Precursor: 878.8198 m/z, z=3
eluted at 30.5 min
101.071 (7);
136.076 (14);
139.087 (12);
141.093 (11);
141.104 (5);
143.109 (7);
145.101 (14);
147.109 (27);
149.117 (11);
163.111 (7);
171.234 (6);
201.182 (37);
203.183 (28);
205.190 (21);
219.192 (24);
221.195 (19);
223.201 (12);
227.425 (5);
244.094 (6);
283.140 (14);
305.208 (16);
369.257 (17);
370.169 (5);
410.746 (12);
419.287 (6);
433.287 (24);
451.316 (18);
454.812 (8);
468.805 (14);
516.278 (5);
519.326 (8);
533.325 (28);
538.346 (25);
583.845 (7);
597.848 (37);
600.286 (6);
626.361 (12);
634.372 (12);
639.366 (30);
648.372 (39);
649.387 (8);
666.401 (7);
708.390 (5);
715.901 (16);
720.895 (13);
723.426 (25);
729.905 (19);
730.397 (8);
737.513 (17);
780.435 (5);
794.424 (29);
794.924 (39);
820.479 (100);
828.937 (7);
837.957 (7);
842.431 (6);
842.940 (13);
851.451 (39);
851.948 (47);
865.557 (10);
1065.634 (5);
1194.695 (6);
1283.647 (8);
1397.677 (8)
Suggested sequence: (itraq8)-K(itraq8)QAEETYENIPGQSK(itraq8) (99%)
Modified residues: an iTRAQ 8-plex tag on the N-terminus, an iTRAQ 8-plex tag on K1 and an iTRAQ 8-plex tag on K15; Chemical formula: C94[13C]21H188N29[15N]3O37; Calculated mass: 2633.4429 Da; Precursor error: -2.0 ppm; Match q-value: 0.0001; Protein match: Importin-5 (IPO5, A0A452F3M1); Residues: 27-41; Precursor neutral mass: 2633.438 Da; Residues the ladder does not order: none
Explained peaks:
101.071 (7) immonium Q;
136.076 (14) immonium Y;
139.087 (12) ?;
141.093 (11) ?;
141.104 (5) ?;
143.109 (7) ?;
145.101 (14) ?;
147.109 (27) ?;
149.117 (11) ?;
163.111 (7) ?;
171.234 (6) ?;
201.182 (37) ?;
203.183 (28) ?;
205.190 (21) ?;
219.192 (24) ?;
221.195 (19) ?;
223.201 (12) ?;
227.425 (5) ?;
244.094 (6) internal EN;
283.140 (14) internal PGQ;
305.208 (16) ?;
369.257 (17) b1(2+);
370.169 (5) internal PGQS;
410.746 (12) y5(2+);
419.287 (6) ?;
433.287 (24) b2(2+);
451.316 (18) y1;
454.812 (8) ?;
468.805 (14) b3(2+);
516.278 (5) ?;
519.326 (8) ?;
533.325 (28) b4(2+);
538.346 (25) y2;
583.845 (7) ?;
597.848 (37) b5(2+);
600.286 (6) ?;
626.361 (12) ?;
634.372 (12) ?;
639.366 (30) b6-H2O(2+);
648.372 (39) b6(2+);
649.387 (8) y3-NH3;
666.401 (7) y3;
708.390 (5) ?;
715.901 (16) ?;
720.895 (13) y10(2+);
723.426 (25) y4;
729.905 (19) b7(2+);
730.397 (8) ?;
737.513 (17) b1;
780.435 (5) ?;
794.424 (29) b8(2+);
794.924 (39) b8(2+) 13C;
820.479 (100) y5;
828.937 (7) ?;
837.957 (7) ?;
842.431 (6) b9-H2O(2+);
842.940 (13) b9-NH3(2+);
851.451 (39) b9(2+);
851.948 (47) b9(2+) 13C;
865.557 (10) b2;
1065.634 (5) b4;
1194.695 (6) b5;
1283.647 (8) ?;
1397.677 (8) ?

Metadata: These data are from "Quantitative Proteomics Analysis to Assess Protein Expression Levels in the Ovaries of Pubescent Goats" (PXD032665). Organism(s): Capra hircus. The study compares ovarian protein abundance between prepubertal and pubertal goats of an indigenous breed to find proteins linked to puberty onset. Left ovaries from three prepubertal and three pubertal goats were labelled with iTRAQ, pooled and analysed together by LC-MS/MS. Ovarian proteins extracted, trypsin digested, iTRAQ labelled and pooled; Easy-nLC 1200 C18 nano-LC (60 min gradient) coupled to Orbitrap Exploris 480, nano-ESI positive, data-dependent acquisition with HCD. The sample: strain: Anhui white goat; material: ovary; itraq mix: prepubertal and pubertal ovaries. The digestion used trypsin.